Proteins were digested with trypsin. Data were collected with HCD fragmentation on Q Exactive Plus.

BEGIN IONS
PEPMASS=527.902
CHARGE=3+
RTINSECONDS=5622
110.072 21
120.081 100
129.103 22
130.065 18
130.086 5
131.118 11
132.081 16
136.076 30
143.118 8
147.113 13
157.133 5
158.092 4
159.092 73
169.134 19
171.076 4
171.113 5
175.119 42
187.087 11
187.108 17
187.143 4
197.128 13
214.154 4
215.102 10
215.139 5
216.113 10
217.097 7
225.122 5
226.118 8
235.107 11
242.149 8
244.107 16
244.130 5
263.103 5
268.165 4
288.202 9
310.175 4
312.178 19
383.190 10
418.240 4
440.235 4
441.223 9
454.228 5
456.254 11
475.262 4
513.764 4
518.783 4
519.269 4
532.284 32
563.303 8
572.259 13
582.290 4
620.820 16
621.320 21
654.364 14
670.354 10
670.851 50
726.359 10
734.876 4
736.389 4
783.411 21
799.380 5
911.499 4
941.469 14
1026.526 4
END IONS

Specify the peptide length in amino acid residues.
It has 12 residues.

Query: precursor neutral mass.
In daltons, 1580.684, from (m/z − 1.00728) × 3.

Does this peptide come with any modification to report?
No modification to report.

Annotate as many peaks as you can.
  175.119 y1
  312.178 y2
  441.223 y3
  572.259 y4
  799.380 y6
  263.103 b2
  158.092 y1-NH3
  235.107 a2
  110.072 imm. H
  120.081 imm. F
  136.076 imm. Y
  159.092 imm. W

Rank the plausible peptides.
* FDGWYNNLMEHR [99%]

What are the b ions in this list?
b2.

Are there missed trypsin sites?
Missed cleavages: none.

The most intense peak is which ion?
The identity of the m/z 120.081 peak is imm. F: the immonium ion of phenylalanine.